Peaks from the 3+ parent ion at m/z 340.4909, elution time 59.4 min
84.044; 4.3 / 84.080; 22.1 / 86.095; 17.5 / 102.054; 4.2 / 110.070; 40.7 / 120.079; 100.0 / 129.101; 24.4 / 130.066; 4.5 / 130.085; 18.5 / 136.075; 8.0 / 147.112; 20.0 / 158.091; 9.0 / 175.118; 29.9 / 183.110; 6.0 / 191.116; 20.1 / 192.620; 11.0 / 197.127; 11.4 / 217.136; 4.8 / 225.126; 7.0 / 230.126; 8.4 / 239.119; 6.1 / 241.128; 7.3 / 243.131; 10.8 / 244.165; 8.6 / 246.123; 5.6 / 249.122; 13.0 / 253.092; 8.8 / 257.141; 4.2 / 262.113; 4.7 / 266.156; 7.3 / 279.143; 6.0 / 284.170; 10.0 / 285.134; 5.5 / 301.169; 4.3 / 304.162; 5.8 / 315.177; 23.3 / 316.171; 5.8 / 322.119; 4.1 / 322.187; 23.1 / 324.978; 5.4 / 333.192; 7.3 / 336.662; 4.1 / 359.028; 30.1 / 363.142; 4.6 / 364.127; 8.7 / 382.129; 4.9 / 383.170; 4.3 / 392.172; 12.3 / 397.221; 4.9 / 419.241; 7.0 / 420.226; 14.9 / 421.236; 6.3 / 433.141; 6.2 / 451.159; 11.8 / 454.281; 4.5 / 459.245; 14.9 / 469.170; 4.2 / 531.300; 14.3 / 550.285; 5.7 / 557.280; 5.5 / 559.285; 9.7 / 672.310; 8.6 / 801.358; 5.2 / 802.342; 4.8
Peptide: AFEDHSWK
Match confidence: 0.99
Theoretical neutral mass: 1018.4508 Da | Intensity explained: 44% | Bonds covered: 6 of 7 | Neutral mass: 1018.451 Da | Order taken from the database: A1-F2
Matched peaks: 84.044 is Imm-E-H2O; 84.080 is Imm-K-NH3; 102.054 is Imm-E; 110.070 is Imm-H; 120.079 is Imm-F; 129.101 is y(1)-H2O; 130.085 is y(1)-NH3; 147.112 is y(1); 191.116 is a(2); 279.143 is y(4) 2+; 316.171 is y(2)-NH3; 333.192 is y(2); 336.662 is y(5) 2+; 392.172 is y(6)-H2O 2+; 420.226 is y(3); 469.170 is internal EDHS; 557.280 is y(4); 672.310 is y(5); 801.358 is y(6)

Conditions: Conditions of this sample: organism: Saccharomyces cerevisiae. The sample was digested using trypsin. The method of fragmentation was HCD.